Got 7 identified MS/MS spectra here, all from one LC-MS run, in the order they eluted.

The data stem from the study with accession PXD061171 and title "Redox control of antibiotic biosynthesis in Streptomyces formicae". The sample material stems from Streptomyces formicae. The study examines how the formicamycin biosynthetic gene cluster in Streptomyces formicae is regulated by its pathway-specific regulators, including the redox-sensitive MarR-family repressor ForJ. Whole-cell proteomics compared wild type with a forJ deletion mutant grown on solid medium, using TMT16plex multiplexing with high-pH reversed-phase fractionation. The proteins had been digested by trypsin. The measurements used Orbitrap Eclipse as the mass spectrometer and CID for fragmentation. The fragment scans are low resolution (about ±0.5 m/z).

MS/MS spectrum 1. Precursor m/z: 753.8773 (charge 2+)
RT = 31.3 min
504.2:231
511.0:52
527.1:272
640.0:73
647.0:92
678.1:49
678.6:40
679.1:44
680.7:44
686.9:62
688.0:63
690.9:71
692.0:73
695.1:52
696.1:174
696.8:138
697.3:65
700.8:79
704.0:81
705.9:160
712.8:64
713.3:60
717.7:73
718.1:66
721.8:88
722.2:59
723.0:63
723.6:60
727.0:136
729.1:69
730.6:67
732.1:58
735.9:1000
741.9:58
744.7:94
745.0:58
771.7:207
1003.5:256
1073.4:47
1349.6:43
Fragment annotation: 504.2: y5, 1073.4: y11, 1003.5: b7, 744.7: p-H2O^2
Candidates, best first:
- (tmtpro)-ENGPVSDGGSQR (highly likely, 90%)

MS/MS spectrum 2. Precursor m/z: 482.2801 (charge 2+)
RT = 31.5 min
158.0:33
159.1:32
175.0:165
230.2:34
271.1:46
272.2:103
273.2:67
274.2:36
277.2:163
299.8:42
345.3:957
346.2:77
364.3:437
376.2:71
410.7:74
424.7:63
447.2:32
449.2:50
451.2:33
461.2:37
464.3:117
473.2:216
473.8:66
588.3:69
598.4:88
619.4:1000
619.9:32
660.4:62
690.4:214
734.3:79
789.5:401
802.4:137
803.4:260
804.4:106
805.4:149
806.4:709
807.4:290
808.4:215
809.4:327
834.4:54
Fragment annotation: 175.0: y1 +R, 274.2: y2 +V, 345.3: y3 +A, 588.3: y6 +AGD, 376.2: b1 +(tmtpro)-A, 447.2: b2 +A, 619.4: b4 +GD, 690.4: b5 +A, 789.5: b6 +V, 158.0: y1-NH3, 473.2: p-H2O^2
Candidates, best first:
- (tmtpro)-AAGDAVR (almost certain, 99%)

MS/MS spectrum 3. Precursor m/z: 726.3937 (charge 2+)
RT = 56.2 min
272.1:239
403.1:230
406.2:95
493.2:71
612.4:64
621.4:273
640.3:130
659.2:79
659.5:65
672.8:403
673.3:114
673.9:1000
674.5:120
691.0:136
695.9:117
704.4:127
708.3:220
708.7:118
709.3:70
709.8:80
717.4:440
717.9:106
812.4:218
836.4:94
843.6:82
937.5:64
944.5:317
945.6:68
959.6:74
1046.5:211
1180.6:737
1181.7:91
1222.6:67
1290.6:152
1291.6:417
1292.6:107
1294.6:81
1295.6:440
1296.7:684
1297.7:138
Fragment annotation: 272.1: y2 +PR, 812.4: y8, 959.6: y9 +F, 1046.5: y10 +S, 406.2: b1 +(tmtpro)-T, 493.2: b2 +S, 640.3: b3 +F, 836.4: b5 +PV, 937.5: b6 +T, 1180.6: b9 +GGE, 612.4: a3, 717.4: p-H2O^2, 1181.7: b9 13C
Candidates, best first:
- (tmtpro)-TSFPVTGGEPR (almost certain, 99%)

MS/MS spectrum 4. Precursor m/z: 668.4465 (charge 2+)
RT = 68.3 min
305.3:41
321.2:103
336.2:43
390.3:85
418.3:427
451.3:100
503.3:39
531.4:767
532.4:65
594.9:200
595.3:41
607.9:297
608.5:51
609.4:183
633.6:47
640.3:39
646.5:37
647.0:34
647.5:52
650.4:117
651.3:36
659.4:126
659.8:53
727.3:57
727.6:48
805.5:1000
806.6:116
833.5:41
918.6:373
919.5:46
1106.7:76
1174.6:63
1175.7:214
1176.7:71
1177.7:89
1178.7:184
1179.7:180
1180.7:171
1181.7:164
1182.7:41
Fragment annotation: 451.3: y1 +K(tmtpro), 609.4: y3 +GT, 805.5: y5 +PV, 918.6: y6 +I, 418.3: b1 +(tmtpro)-I, 531.4: b2 +I, 727.3: b4 +PV, 390.3: a1, 503.3: a2, 659.4: p-H2O^2, 532.4: b2 13C, 806.6: y5 13C, 919.5: y6 13C
Candidates, best first:
- (tmtpro)-IIPVGTK(tmtpro) (highly likely, 95%)

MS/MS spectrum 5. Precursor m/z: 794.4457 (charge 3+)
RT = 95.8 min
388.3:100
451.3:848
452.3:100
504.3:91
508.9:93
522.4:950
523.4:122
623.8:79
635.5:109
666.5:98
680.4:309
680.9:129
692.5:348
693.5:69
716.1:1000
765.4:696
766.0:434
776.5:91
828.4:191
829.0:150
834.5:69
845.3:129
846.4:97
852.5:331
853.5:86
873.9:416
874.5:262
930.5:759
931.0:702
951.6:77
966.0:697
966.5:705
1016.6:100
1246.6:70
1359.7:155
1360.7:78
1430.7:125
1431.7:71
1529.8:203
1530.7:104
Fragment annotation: 451.3: y1 +K(tmtpro), 522.4: y2 +A, 635.5: y3 +L, 692.5: y4 +G, 852.5: y5 +C(cam), 951.6: y6 +V, 1016.6: b7, 508.9: b7^2, 1246.6: b9 +DD, 623.8: b9^2, 1359.7: b10 +I, 680.4: b10^2, 1430.7: b11 +A, 716.1: b11^2, 1529.8: b12 +V, 765.4: b12^2, 845.3: b13^2 +C(cam), 873.9: b14^2 +G, 930.5: b15^2 +L, 966.0: b16^2 +A, 504.3: y2-H2O, 834.5: y5-H2O, 828.4: b5-H2O, 452.3: y1 13C, 523.4: y2 13C, 693.5: y4 13C, 853.5: y5 13C, 1360.7: b10 13C, 1431.7: b11 13C, 1530.7: b12 13C
Candidates, best first:
- (tmtpro)-ALDELGIDDIAVC(cam)GLAK(tmtpro) (almost certain, 99%)

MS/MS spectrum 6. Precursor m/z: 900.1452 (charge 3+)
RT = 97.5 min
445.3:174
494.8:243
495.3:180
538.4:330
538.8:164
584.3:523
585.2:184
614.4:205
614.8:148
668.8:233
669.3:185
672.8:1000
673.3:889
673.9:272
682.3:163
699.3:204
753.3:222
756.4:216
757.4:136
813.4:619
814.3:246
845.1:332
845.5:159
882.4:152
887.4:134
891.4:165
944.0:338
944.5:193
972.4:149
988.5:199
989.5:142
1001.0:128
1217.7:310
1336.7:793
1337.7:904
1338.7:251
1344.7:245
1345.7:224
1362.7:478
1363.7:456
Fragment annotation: 584.3: y6, 699.3: y7 +D, 756.4: y8 +G, 813.4: y9 +G, 1336.7: y14, 668.8: y14^2, 445.3: b6^2, 988.5: b7 +V, 494.8: b7^2, 538.4: b8^2 +S, 1362.7: b11 +STV, 887.4: b15^2, 944.0: b16^2 +L, 972.4: b17^2 +G, 1001.0: b18^2 +G, 682.3: y7-NH3, 1344.7: b11-H2O, 585.2: y6 13C, 757.4: y8 13C, 814.3: y9 13C, 989.5: b7 13C, 1345.7: b11-H2O 13C, 1363.7: b11 13C
Candidates, best first:
- (tmtpro)-DDLVAAVSSTVPEAILGGDPSPAGR (highly likely, 90%)

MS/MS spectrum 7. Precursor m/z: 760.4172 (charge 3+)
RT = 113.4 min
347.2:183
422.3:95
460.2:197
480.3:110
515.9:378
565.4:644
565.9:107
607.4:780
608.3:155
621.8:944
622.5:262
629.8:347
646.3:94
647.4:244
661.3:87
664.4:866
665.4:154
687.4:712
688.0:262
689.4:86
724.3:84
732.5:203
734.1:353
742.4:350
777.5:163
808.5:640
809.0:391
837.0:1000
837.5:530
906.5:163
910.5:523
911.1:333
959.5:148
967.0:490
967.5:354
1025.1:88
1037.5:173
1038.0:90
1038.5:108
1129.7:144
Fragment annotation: 347.2: y3 +DGR, 460.2: y4 +L, 607.4: y5 +F, 664.4: y6 +G, 777.5: y7 +L, 906.5: y8 +E, 1037.5: y9 +M, 661.3: y12^2 +AVL, 732.5: b5, 959.5: b8 +AGV, 480.3: b8^2, 1129.7: b10 +AV, 565.4: b10^2, 621.8: b11^2 +L, 687.4: b12^2 +M, 808.5: b14^2 +EL, 837.0: b15^2 +G, 910.5: b16^2 +F, 967.0: b17^2 +L, 646.3: y6-H2O, 647.4: y6-NH3, 608.3: y5 13C, 665.4: y6 13C
Candidates, best first:
- (tmtpro)-AGAEVAGVAVLMELGFLDGR (almost certain, 99%)